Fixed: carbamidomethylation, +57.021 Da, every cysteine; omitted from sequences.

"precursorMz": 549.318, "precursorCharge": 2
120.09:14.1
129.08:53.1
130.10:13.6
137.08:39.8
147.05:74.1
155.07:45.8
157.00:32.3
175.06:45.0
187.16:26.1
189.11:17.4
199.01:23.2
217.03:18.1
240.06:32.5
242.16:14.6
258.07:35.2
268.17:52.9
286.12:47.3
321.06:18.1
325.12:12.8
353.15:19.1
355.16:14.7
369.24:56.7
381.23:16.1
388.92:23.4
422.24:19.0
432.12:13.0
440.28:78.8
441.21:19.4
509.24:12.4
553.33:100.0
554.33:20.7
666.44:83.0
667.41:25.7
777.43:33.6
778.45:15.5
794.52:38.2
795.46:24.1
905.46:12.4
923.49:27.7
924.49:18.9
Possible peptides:
- SSEQILATLK[+8.0142], probability 0.99
Modified residues: a heavy SILAC label on K10
Chemical formula: C41[13C]6H84N10[15N]2O17
Monoisotopic mass: 1096.6219 Da
Matched intensity: 70%
Bond coverage: 8 of 9
Order not shown by the fragments: none
What each peak is: 137.08 -> y1-H2O; 147.05 -> a2; 155.07 -> y1; 157.00 -> b2-H2O; 175.06 -> b2; 268.17 -> y2; 286.12 -> b3-H2O; 369.24 -> y3; 388.92 -> y7-H2O^2+; 422.24 -> y4-H2O; 432.12 -> b4; 440.28 -> y4; 441.21 -> y4 M+1; 553.33 -> y5; 554.33 -> y5 M+1; 666.44 -> y6; 667.41 -> y6 M+1; 794.52 -> y7; 795.46 -> y7 M+1; 905.46 -> y8-H2O; 923.49 -> y8; 924.49 -> y8 M+1

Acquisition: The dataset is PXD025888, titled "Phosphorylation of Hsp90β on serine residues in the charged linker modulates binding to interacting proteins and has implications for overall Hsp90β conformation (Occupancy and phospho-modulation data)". The sample comes from Homo sapiens. Spectra were acquired on Orbitrap Fusion. Fragment masses are of low resolution, good to about 0.5 m/z.